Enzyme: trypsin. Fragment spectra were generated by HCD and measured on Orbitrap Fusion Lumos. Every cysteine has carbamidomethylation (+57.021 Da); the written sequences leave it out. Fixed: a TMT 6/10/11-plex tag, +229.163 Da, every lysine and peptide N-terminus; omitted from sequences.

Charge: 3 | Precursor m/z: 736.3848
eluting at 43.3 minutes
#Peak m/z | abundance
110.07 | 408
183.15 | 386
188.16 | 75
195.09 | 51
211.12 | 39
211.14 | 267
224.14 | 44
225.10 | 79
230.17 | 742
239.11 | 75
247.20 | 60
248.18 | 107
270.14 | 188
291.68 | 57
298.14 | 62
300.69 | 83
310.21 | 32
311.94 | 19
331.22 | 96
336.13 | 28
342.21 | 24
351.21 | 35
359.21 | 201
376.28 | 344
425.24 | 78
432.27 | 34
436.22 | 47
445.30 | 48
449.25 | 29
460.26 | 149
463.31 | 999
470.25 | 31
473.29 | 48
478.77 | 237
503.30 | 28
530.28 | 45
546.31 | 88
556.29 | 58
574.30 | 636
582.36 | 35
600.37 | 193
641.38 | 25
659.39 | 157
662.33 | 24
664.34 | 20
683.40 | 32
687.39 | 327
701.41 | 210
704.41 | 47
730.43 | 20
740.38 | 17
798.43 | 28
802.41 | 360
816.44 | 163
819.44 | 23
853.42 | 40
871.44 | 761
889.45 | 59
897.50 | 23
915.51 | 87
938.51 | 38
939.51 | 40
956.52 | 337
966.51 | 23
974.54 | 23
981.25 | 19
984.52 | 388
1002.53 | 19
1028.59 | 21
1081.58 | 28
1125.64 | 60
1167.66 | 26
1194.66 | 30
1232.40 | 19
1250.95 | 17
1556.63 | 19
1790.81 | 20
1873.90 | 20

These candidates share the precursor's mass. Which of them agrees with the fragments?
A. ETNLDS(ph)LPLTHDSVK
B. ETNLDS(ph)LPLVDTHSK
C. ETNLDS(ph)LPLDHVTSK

It is B, ETNLDS(ph)LPLVDTHSK.

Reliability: firm
Annotated peaks:
376.28: y1
463.31: y2
600.37: y3
300.69: y3^2
701.41: y4
351.21: y4^2
816.44: y5
915.51: y6
1028.59: y7
1125.64: y8
359.21: b1
460.26: b2
574.30: b3
687.39: b4
802.41: b5
445.30: y2-18
582.36: y3-18
291.68: y3-18^2
683.40: y4-18
342.21: y4-18^2
798.43: y5-18
897.50: y6-18
449.25: y6-18^2
556.29: b3-18
871.44: b6-98
984.52: b7-98
1081.58: b8-98
1194.66: b9-98
331.22: a1
432.27: a2
546.31: a3
659.39: a4
183.15: LP-28 internal
211.12: TH-28 internal
211.14: LP internal
225.10: HS internal
239.11: TH internal
310.21: PLV internal
425.24: PLVD internal
110.07: imm H
230.17: tag ion